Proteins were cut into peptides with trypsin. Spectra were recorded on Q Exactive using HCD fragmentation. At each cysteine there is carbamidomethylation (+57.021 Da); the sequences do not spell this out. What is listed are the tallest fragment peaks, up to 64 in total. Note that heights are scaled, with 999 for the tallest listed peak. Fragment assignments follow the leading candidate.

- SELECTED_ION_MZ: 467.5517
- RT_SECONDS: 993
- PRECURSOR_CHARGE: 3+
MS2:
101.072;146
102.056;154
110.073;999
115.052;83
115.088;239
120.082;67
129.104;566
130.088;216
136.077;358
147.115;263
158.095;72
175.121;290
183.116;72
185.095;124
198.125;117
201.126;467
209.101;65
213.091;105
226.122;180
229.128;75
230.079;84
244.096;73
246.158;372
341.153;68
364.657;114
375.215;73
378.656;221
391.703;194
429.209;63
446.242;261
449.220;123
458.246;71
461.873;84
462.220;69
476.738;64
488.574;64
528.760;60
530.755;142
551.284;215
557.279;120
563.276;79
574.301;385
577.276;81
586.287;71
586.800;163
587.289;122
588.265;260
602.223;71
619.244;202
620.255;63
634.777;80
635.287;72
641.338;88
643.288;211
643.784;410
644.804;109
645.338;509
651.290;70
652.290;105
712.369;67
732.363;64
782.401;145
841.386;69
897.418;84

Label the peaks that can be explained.
175.121,y1
246.158,y2
446.242,y4
574.301,y5
645.338,y6
782.401,y7
391.703,y7^2
449.220,y8^2
530.755,y9^2
588.265,y10^2
652.290,y11^2
226.122,b2
341.153,b3
619.244,b5
378.656,b6^2
158.095,y1-NH3
557.279,y5-NH3
643.288,y11-H2O^2
643.784,y11-NH3^2
602.223,b5-NH3
198.125,a2
461.873,precursor-NH3^3
244.096,int(QD)
101.072,imm. Q
102.056,imm. E
110.073,imm. H
136.077,imm. Y

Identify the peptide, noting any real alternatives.
PQDYDHAQAEAR (almost certain, 99%)

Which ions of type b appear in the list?
b2, b3, b5 and b6.